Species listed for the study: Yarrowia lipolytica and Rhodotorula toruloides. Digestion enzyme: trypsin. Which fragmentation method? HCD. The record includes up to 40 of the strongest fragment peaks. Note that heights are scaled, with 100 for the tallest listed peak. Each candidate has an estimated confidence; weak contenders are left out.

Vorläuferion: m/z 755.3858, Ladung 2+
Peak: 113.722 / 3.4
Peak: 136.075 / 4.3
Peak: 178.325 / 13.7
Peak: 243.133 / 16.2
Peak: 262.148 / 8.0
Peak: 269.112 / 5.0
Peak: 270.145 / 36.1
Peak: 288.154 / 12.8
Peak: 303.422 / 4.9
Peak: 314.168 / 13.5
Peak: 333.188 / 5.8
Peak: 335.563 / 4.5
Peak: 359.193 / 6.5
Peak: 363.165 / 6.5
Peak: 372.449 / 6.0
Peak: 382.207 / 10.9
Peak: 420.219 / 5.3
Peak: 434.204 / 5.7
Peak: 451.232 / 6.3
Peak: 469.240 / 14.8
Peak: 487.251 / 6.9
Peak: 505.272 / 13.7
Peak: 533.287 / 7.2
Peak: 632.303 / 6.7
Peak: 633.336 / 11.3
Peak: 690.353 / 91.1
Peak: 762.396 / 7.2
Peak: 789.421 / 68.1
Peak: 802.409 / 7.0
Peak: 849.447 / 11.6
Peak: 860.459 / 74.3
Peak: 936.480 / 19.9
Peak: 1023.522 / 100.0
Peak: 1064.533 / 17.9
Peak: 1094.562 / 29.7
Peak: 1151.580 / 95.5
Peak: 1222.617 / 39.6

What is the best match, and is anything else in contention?
1. SSIAGAYAVGQTAASR (99%)

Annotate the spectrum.
136.075 (imm Y), 262.148 (y2), 270.145 (b3-H2O), 288.154 (b3), 333.188 (y3), 359.193 (b4), 363.165 (internal-AGAY), 469.240 (b6-H2O), 487.251 (b6), 505.272 (y5), 632.303 (b7-H2O), 633.336 (y6), 690.353 (y7), 789.421 (y8), 802.409 (b9-H2O), 860.459 (y9), 1023.522 (y10), 1094.562 (y11), 1151.580 (y12), 1222.617 (y13)
Probable second peptide in the scan: LEAMQSSAASLSASR [z=2] - 243.133 (b2), 420.219 (y4), 849.447 (y9), 936.480 (y10), 1064.533 (y11)